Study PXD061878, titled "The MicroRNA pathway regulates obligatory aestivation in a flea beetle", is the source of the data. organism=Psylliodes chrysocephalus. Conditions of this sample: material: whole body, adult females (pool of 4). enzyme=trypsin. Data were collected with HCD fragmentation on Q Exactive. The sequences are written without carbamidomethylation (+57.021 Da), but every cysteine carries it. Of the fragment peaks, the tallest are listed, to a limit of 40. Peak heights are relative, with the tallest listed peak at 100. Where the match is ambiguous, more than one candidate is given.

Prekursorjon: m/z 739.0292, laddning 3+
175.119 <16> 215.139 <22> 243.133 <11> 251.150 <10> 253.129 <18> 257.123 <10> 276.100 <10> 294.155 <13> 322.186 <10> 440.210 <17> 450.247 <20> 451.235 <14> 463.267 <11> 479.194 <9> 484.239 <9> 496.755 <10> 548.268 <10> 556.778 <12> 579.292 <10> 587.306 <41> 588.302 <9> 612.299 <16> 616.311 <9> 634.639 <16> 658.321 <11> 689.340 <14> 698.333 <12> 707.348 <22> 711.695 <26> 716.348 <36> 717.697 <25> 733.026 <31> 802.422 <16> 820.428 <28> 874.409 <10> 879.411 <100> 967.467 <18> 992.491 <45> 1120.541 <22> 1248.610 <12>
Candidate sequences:
* ELAHQQIM[Oxidation]QQIYEHQFR | 99%
Modified residues: oxidation on M8; Formula: C97H147N29O29S; Theoretical neutral mass: 2214.0640 Da; Precursor error: +0.8 ppm; Backbone bonds with an ion: 15 of 16; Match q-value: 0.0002; Organism: Psylliodes chrysocephalus; Observed mass: 2214.066 Da; Residues the ladder does not order: E1-L2
Ion assignments: 175.119 [y1]; 322.186 [y2]; 450.247 [y3]; 587.306 [y4]; 294.155 [y4^2]; 716.348 [y5]; 879.411 [y6]; 440.210 [y6^2]; 992.491 [y7]; 496.755 [y7^2]; 1120.541 [y8]; 1248.610 [y9]; 698.333 [y10^2]; 634.639 [y14^3]; 658.321 [y15^3]; 243.133 [b2]; 451.235 [b4]; 579.292 [b5]; 707.348 [b6]; 820.428 [b7]; 967.467 [b8]; 484.239 [b8^2]; 548.268 [b9^2]; 612.299 [b10^2]; 689.340 [b6-H2O]; 802.422 [b7-H2O]; 874.409 [b14-H2O^2]; 215.139 [a2]; 717.697 [precursor-CH4SO^3]; 733.026 [precursor-H2O^3]; 257.123 [int(QQ)]; 276.100 [int(M[Oxidation]Q)]